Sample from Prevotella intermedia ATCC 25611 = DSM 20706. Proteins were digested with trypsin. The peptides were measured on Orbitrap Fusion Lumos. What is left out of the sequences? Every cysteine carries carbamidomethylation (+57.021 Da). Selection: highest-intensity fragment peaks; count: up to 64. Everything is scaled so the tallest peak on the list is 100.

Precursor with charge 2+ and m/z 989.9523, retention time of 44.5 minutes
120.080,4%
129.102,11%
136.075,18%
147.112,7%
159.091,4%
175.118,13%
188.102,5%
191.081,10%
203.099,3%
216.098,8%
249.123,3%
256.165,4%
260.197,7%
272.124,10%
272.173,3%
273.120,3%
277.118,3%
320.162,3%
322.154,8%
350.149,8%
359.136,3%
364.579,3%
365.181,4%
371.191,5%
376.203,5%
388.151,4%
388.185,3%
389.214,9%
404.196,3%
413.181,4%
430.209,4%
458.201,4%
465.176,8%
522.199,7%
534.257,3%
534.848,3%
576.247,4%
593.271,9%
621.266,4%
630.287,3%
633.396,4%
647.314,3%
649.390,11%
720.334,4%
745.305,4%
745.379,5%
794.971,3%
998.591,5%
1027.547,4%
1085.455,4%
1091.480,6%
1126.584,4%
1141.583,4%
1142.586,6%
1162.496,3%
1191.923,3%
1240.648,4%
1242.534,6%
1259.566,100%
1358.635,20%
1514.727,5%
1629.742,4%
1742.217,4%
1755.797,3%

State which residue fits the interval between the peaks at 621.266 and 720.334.
Gap of 99.068 observed, consistent with residue mass 99.068 for valine (V).

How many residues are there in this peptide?
The peptide is 17 residues long.

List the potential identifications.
{"YWDGVVPACGELQDVDR": "very strong, 99%"}

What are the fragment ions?
ion	m/z
Imm-Y	136.075
Imm-W	159.091
y1	175.118
GVV internal	256.165
DGV internal	272.124
y2-NH3	273.120
a2	322.154
b2	350.149
WDG internal	359.136
ELQ internal	371.191
y3	389.214
WDGV internal	458.201
b3	465.176
b4	522.199
a5	593.271
b5	621.266
y11++	630.287
b6	720.334
y6	745.379
y9	1091.480
y11-NH3	1242.534
y11	1259.566
y12	1358.635
y14	1514.727
y15	1629.742

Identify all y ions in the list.
y1, y3, y6, y9, y11, y12, y14 and y15.

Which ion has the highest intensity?
m/z 1259.566 = y11; the last 11 residues (PACGELQDVDR), charge 1+.

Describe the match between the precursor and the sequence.
Calc. m/z 989.9518, error +0.5 ppm.

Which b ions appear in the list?
b2, b3, b4, b5 and b6.